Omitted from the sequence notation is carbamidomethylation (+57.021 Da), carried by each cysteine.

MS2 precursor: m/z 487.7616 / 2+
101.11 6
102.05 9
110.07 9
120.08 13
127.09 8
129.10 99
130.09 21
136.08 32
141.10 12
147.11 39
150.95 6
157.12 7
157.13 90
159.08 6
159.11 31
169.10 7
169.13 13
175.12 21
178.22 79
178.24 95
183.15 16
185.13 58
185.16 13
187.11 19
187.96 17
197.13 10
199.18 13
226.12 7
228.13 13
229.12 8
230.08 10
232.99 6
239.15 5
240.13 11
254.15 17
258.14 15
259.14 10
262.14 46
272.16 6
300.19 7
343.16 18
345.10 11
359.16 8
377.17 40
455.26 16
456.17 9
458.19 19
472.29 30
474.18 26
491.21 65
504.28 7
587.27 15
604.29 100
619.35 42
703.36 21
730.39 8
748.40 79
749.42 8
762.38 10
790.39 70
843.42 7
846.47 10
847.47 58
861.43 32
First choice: LASVLNDDK
Match confidence: 99%
Modified residues: none
Calculated mass: 973.5080 Da
Error: +0.6 ppm
Neutral mass: 973.509 Da
Order not shown by the fragments: none
Peaks accounted for: 604.29 is y(5), 129.10 is y(1)-H2O, 157.13 is a(2), 790.39 is y(7), 491.21 is y(4), 185.13 is b(2), 262.14 is y(2), 377.17 is y(3), 147.11 is y(1), 861.43 is y(8), 159.11 is SV-CO internal, 474.18 is y(4)-NH3, 703.36 is y(6), 130.09 is y(1)-NH3, 458.19 is LNDD internal, 187.11 is SV internal, 343.16 is LND internal, 254.15 is b(3)-H2O, 258.14 is ASV internal, 587.27 is y(5)-NH3, 228.13 is LN internal, 240.13 is ASV-H2O internal, 345.10 is NDD internal, 230.08 is ND internal, 300.19 is SVL internal, 169.10 is SV-H2O internal, 843.42 is y(8)-H2O, 101.11 is imm(K), 159.08 is AS internal, 272.16 is b(3)

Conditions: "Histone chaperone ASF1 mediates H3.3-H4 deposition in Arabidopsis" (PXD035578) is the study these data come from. organism=Arabidopsis thaliana. Recorded for this sample: strain: Col-0; method: IP-MS, 140 min gradient, Orbitrap. Protein cleavage by trypsin. The data were collected using HCD fragmentation.